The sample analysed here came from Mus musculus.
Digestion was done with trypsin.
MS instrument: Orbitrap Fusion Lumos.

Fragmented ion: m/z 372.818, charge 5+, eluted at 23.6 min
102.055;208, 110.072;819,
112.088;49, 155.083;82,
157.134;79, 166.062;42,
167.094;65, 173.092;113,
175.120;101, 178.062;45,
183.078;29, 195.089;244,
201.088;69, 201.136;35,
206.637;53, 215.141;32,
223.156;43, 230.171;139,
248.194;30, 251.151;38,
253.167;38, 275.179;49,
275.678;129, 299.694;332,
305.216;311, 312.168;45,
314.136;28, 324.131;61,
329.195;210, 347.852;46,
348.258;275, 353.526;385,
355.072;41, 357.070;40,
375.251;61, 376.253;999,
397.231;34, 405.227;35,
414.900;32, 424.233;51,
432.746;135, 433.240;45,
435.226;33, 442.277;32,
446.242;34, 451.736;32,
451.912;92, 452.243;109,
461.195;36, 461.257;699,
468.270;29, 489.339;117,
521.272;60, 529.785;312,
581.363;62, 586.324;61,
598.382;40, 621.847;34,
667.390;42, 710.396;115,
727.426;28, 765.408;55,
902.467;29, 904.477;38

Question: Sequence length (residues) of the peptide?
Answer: 14 residues in total.

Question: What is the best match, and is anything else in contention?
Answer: [TMTpro]-AIEALHGHELRPGR (99%)

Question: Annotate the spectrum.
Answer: b1 (376.253); imm H (110.072); y8^2 (461.257); y9^3 (353.526); y5^2 (299.694); y9^2 (529.785); intact tag (305.216); a1 (348.258); HG internal (195.089); y3 (329.195); imm E (102.055); y7^2 (432.746); b2 (489.339); y6-NH3 (710.396); EA-CO internal (173.092); y1 (175.120); PG internal (155.083); EA internal (201.088); HG-CO internal (167.094); GHE internal (324.131); y10^2 (586.324); y9-NH3^2 (521.272); y7-NH3^2 (424.233); imm R-NH3 (112.088); y3-NH3 (312.168); LH-CO internal (223.156); y5 (598.382); LH internal (251.151); y8-NH3 (904.477); HGHE internal (461.195); y11^2 (621.847); y11^3 (414.900); EA-H2O internal (183.078); y4-NH3 (468.270); y6 (727.426)

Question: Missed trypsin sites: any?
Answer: None present.